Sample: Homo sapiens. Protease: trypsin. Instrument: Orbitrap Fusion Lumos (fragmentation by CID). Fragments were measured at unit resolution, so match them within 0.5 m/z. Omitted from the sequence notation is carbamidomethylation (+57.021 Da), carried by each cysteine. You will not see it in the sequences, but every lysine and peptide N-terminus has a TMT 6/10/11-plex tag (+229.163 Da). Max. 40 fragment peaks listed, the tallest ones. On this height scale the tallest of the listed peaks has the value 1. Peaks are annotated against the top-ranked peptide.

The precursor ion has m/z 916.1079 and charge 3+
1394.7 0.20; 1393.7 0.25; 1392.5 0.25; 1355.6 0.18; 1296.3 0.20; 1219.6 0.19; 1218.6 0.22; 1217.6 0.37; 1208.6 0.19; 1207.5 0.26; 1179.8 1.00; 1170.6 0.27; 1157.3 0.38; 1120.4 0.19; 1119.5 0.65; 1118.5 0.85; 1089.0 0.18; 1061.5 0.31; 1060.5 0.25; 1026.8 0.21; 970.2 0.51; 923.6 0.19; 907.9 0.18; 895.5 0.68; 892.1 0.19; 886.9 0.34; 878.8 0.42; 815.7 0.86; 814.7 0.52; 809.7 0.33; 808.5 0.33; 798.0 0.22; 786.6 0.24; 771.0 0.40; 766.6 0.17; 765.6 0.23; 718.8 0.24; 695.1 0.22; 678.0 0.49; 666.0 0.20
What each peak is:
1118.5: b8
1119.5: b8 M+1
814.7: y13++
970.2: b15++
678.0: b10++
1217.6: b9
808.5: y6
1207.5: y9
1060.5: y8
1392.5: y11
786.6: b5 or y20+++
765.6: y12++
1218.6: b9 M+1
695.1: y5
1026.8: b16++
923.6: y7
1208.6: y9 M+1
892.1: y15-H2O++
Assignment: CPVTVCGDVHGQFHDLMELFR
Certainty: very likely
Chemical formula: C117[13C]4H185N32[15N]O34S3
Monoisotopic mass: 2745.3028 Da
Precursor error: -0.4 ppm
Matched intensity: 46%
Cleavages seen: 8 of 20
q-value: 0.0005
Precursor neutral mass: 2745.302 Da
Order not shown by the fragments: C1-D8, G11-Q12, M17-R21